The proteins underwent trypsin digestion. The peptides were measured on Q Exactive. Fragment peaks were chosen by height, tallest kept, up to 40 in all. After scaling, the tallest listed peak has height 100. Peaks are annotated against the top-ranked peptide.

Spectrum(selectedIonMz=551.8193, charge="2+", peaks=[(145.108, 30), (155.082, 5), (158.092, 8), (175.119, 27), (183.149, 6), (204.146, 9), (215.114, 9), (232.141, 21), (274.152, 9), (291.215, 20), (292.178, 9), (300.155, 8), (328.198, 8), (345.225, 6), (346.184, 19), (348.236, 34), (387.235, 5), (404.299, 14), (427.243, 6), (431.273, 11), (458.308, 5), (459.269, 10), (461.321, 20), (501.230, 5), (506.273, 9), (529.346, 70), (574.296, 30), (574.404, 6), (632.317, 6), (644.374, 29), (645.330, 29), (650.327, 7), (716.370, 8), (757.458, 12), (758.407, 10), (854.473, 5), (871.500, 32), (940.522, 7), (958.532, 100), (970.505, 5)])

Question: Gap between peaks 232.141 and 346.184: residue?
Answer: Between the peaks lies a gap of 114.043, matching asparagine (N), for which the residue mass is 114.043.

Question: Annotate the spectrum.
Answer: {"y5": 529.346, "b7": 871.500, "intact tag": 145.108, "b4": 574.296, "y6": 644.374, "b5": 645.330, "y1": 175.119, "b1": 232.141, "b2": 346.184, "y7": 757.458, "a3": 431.273, "b3": 459.269, "a1": 204.146, "y2-NH3": 215.114, "y3-NH3": 328.198, "y1-NH3": 158.092, "int. IDA": 300.155, "y3": 345.225, "y4": 458.308, "b7-NH3": 854.473}

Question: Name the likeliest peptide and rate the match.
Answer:
1. [+144.1021]-SNIDALLGR, 99%

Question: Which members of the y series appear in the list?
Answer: y1, y3, y4, y5, y6 and y7.